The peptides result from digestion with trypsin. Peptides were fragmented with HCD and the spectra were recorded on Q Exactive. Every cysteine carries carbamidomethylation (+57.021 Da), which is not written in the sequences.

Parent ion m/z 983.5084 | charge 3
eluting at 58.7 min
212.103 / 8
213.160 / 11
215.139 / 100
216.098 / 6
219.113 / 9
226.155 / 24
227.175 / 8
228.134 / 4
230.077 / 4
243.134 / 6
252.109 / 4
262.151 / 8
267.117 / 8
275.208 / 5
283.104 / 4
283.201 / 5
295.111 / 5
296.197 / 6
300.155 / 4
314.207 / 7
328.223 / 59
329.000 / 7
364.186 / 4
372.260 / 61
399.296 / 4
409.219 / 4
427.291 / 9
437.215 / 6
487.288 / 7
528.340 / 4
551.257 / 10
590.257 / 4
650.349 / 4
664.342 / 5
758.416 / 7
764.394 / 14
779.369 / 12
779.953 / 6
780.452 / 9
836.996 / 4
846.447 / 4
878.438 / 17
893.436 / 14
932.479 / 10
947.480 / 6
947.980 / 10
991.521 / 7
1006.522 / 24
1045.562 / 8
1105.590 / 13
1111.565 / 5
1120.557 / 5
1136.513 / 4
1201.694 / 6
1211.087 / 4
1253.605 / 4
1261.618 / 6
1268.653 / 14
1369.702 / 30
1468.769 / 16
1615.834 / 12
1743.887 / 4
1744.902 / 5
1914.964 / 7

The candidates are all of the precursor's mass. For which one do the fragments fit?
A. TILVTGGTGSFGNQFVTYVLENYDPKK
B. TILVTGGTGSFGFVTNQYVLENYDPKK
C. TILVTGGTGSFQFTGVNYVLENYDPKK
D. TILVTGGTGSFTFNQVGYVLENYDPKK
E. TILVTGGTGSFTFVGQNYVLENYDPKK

Choose A, TILVTGGTGSFGNQFVTYVLENYDPKK.

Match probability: 99%
Explained peaks: 275.208: y2 | 372.260: y3 | 487.288: y4 | 650.349: y5 | 764.394: y6 | 893.436: y7 | 1006.522: y8 | 1105.590: y9 | 1268.653: y10 | 1369.702: y11 | 1468.769: y12 | 1615.834: y13 | 1743.887: y14 | 1914.964: y16 | 1211.087: y22^2 | 1261.618: y23^2 | 215.139: b2 | 328.223: b3 | 427.291: b4 | 528.340: b5 | 399.296: a4 | 213.160: LV internal | 216.098: TGG internal | 226.155: PK internal | 227.175: IL internal | 243.134: LE internal | 296.197: LVT-18 internal | 314.207: LVT internal | 364.186: VTY internal | 1744.902: y14 13C